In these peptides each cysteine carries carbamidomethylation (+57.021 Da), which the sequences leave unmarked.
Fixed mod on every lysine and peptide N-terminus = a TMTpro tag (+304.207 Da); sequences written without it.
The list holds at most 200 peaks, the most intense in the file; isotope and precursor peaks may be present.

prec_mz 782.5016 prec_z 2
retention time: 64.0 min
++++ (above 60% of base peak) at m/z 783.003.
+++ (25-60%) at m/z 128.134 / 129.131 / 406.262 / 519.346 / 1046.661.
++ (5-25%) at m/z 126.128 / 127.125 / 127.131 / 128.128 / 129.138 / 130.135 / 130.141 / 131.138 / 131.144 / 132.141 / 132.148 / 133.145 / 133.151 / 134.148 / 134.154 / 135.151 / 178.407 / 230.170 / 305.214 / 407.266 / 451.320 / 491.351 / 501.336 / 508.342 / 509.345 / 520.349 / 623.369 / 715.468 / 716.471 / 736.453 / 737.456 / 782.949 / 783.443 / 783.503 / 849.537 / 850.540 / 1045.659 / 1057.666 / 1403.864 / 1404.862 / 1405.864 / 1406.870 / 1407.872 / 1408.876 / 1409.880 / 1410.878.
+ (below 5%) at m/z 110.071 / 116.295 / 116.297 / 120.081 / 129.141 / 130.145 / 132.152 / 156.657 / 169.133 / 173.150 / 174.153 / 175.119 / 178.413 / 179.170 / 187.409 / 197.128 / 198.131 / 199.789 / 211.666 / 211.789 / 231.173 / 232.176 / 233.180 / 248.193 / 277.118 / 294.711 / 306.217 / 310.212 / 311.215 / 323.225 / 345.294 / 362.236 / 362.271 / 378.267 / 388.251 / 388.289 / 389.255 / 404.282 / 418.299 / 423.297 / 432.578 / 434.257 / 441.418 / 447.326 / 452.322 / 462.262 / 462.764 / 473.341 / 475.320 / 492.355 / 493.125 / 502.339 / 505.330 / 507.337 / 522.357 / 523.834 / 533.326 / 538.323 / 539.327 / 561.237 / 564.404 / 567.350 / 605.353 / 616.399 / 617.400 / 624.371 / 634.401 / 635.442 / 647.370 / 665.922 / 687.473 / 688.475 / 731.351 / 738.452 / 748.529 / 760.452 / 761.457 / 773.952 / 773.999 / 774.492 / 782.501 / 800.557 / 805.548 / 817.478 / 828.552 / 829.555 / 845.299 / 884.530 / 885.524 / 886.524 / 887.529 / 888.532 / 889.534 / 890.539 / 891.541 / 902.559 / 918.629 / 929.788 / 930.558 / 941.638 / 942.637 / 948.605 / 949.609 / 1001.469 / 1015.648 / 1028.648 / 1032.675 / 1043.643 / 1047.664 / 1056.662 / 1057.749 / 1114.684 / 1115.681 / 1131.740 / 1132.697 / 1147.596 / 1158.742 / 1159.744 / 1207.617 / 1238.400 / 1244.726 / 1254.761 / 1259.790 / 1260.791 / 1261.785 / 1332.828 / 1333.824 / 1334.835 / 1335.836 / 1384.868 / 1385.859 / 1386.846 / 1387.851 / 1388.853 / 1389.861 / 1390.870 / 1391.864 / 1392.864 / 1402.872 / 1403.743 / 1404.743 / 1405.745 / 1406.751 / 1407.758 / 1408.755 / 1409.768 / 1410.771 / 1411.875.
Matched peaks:
126.13	reporter ion
127.13	reporter ion
127.13	reporter ion
128.13	reporter ion
128.13	reporter ion
129.13	reporter ion
129.14	reporter ion
129.14	reporter ion
130.14	reporter ion
130.14	reporter ion
130.15	reporter ion
131.14	reporter ion
131.14	reporter ion
132.14	reporter ion
132.15	reporter ion
132.15	reporter ion
133.15	reporter ion
133.15	reporter ion
134.15	reporter ion
134.15	reporter ion
135.15	reporter ion
305.21	intact tag
306.22	intact tag isotope
310.21	int IPV
311.22	int IPV isotope
378.27	a(1)
406.26	b(1)
407.27	b(1) isotope
423.30	int IPVI
451.32	y(1)
452.32	y(1) isotope
491.35	a(2)
492.36	a(2) isotope
501.34	b(2)-H2O
502.34	b(2)-H2O isotope
508.34	y(2)
509.35	y(2) isotope
519.35	b(2)
520.35	b(2) isotope
538.32	int PVILD
539.33	int PVILD isotope
605.35	y(3)-H2O
616.40	b(3)
617.40	b(3) isotope
623.37	y(3)
624.37	y(3) isotope
687.47	a(4)
688.48	a(4) isotope
715.47	b(4)
736.45	y(4)
737.46	y(4) isotope
782.50	precursor++
800.56	a(5)
828.55	b(5)
829.56	b(5) isotope
849.54	y(5)
850.54	y(5) isotope
941.64	b(6)
948.61	y(6)
1045.66	y(7)
1056.66	b(7)
1158.74	y(8)
Proposed sequence: TIPVILDGK (99%)
Mods: only the fixed ones; Elemental formula: C60[13C]14H128N12[15N]4O19; Calculated monoisotopic mass: 1562.9893 Da; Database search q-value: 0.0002

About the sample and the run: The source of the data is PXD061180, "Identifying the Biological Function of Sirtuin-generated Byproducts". The sample was obtained from Homo sapiens. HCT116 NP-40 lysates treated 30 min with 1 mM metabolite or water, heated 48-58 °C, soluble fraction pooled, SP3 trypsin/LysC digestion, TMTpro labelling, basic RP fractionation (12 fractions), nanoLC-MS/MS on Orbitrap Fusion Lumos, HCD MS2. Digestion was done with trypsin. Fragmentation: HCD; instrument: Orbitrap Fusion Lumos.